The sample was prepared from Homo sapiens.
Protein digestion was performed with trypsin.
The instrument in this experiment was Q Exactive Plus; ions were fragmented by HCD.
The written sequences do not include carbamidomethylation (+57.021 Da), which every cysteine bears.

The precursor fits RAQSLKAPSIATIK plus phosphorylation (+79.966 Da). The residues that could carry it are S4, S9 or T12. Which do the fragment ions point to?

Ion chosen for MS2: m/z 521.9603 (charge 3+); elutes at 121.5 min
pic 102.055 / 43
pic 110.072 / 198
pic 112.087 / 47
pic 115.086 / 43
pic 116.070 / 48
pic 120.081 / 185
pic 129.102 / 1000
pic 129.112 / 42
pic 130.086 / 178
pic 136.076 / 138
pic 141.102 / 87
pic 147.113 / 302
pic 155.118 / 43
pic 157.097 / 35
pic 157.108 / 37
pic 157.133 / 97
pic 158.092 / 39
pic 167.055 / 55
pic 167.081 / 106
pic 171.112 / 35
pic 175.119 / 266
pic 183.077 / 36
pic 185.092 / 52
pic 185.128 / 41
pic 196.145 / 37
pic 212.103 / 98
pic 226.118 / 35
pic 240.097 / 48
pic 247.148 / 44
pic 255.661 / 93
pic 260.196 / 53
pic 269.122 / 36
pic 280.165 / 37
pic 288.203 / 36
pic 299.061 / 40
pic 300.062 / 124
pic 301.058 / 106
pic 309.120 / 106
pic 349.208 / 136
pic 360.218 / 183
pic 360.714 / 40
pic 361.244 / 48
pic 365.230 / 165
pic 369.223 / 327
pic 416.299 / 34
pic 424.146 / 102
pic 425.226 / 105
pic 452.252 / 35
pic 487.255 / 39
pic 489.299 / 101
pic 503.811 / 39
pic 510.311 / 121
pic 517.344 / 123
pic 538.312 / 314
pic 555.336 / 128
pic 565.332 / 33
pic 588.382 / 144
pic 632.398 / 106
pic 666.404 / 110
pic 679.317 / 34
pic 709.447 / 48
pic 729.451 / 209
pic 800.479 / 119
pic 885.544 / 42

RAQS(ph)LKAPSIATIK, modified at S4. Localization to S4 is in line with y7^2 at 365.230, y7 at 729.451 and y8 at 800.479; localization to S9 is not. The fragment evidence, y7^2 at 365.230, y7 at 729.451 and y8 at 800.479, agrees with S4 but not with T12.

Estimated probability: 0.99
Peak assignments: 112.087: R-NH3 immonium | 129.102: y1-H2O | 129.112: a1 | 130.086: y1-NH3 | 147.113: y1 | 260.196: y2 | 361.244: y3 | 365.230: y7^2 | 369.223: b7-H3PO4^2 | 425.226: b4-H3PO4 | 489.299: precursor-H3PO4^3 | 538.312: b5-H3PO4 | 632.398: y6 | 666.404: b6-H3PO4 | 729.451: y7 | 800.479: y8